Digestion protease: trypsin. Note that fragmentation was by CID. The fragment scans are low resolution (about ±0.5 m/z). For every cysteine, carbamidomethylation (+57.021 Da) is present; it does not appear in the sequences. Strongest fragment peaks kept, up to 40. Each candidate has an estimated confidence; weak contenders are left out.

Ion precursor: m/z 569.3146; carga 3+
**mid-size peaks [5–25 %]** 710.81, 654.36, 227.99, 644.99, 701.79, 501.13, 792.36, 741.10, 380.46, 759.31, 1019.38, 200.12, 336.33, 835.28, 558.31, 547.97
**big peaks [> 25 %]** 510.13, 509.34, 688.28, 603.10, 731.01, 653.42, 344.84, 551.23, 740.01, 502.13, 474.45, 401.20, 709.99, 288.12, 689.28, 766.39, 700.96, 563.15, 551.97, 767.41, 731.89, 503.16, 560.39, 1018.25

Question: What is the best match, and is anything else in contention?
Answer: NIYQSLDLAWTLLR
Confidence: very strong

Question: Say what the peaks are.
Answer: 288.12 y2; 401.20 y3; 688.28 y5; 344.84 y5²⁺; 759.31 y6; 380.46 y6²⁺; 551.23 y9²⁺; 740.01 y12²⁺; 227.99 b2; 474.45 b8²⁺; 510.13 b9²⁺; 603.10 b10²⁺; 653.42 b11²⁺; 709.99 b12²⁺; 766.39 b13²⁺; 700.96 b12-H2O²⁺; 200.12 a2; 502.13 y4 or b4-NH3; 563.15 precursor-H2O³⁺; 689.28 y5 iso1

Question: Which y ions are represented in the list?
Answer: y2, y3, y5, y6, y9 and y12.

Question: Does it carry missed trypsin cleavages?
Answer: The peptide contains none.

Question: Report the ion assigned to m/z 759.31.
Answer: m/z 759.31, ion y6, the last 6 residues (AWTLLR), charge 1+.